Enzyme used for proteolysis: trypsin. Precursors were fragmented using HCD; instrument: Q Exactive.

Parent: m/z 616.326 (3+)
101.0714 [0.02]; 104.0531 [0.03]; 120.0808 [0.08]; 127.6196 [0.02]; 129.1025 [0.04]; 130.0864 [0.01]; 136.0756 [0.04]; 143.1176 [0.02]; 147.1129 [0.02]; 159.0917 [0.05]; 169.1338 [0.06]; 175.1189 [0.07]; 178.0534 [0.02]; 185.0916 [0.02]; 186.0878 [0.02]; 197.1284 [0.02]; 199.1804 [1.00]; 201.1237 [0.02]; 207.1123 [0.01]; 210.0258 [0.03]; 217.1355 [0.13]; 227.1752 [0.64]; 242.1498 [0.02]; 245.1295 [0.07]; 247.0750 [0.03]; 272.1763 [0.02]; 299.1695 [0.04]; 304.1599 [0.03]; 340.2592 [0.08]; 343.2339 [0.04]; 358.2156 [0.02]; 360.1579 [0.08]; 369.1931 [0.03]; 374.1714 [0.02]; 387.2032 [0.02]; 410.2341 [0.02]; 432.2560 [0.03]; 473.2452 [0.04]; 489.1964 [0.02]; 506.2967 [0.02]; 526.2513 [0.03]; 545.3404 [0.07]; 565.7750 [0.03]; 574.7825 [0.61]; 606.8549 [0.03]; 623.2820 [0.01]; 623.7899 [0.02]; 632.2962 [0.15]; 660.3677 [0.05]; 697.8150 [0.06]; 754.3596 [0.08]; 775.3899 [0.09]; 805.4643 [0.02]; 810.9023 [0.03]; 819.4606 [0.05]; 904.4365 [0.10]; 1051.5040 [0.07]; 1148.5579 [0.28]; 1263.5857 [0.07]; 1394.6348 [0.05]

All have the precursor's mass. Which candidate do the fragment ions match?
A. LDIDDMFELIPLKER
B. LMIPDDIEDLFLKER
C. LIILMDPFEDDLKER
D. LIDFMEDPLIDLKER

C
The b and y ions that match come to 4 for A, 6 for B, 19 for C and 7 for D.

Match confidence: very high
Marked peaks: 104.05: Imm-M, 120.08: Imm-F, 175.12: y1, 199.18: a2, 217.14: int. LM-CO, 227.18: b2, 245.13: int. LM, 247.08: int. MD, 304.16: y2, 340.26: b3, 358.22: int. ILM, 360.16: int. LMD, 374.17: int. PFE, 432.26: y3, 473.25: int. ILMD, 489.20: int. DPFE, 526.25: y8²⁺, 545.34: y4, 565.78: y9-H2O²⁺, 574.78: y9²⁺, 632.30: y10²⁺, 660.37: y5, 697.82: y11²⁺, 754.36: y12²⁺, 775.39: y6, 810.90: y13²⁺, 904.44: y7, 1051.50: y8, 1148.56: y9, 1263.59: y10, 1394.63: y11